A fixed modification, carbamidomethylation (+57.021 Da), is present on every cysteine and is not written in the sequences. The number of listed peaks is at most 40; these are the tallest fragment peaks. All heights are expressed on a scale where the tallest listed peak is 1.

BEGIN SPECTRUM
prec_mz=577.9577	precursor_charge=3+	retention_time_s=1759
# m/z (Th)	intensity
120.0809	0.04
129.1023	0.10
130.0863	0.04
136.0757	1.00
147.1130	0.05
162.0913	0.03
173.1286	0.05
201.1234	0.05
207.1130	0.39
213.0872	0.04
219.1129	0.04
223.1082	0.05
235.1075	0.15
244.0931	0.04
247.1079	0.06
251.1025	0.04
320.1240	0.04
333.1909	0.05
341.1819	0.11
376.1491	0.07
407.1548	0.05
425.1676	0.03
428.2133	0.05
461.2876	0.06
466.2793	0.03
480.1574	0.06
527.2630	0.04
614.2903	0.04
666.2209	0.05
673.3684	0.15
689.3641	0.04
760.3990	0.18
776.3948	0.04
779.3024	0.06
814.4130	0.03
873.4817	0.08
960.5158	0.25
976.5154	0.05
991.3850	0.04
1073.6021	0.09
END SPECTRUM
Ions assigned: -
Candidate: unknown

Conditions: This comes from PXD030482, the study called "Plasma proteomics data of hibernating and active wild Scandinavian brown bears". Sample organism: Ursus arctos arctos. Sample conditions: material: blood plasma (EDTA); extract: 50K MWCO filter permeate. Digestion enzyme: trypsin. Instrument: Q Exactive HF, HCD.